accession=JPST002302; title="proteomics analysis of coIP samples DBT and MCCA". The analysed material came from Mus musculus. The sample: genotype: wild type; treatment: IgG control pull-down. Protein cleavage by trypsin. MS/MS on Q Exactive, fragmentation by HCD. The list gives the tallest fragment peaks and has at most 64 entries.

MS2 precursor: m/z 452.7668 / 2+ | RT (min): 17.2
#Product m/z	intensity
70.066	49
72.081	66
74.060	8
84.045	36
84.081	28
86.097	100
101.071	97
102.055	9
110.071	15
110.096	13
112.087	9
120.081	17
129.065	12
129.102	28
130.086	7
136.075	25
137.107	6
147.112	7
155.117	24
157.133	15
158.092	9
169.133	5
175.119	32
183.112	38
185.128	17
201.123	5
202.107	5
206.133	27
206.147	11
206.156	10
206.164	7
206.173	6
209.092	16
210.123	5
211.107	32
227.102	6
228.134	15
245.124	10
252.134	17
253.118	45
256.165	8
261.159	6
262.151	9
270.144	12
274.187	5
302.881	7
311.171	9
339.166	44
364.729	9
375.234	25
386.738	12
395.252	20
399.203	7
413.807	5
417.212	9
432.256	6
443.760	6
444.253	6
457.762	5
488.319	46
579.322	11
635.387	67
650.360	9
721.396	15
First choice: (+26)-DKFIISR
Est. probability: 80%
Precursor neutral mass: 903.519 Da
Fragment ions: 86.10: imm. L/I, 635.39: y(5), 488.32: y(4), 253.12: b(2)-NH3, 175.12: y(1), 84.08: imm. K-NH3, 375.23: y(3), 120.08: imm. F, 252.13: b(2)-H2O, 270.14: b(2), 245.12: y(2)-NH3, 262.15: y(2), 112.09: imm. R-NH3, 417.21: b(3), 158.09: y(1)-NH3, 399.20: b(3)-H2O, 443.76: p-H2O++, 444.25: p-NH3++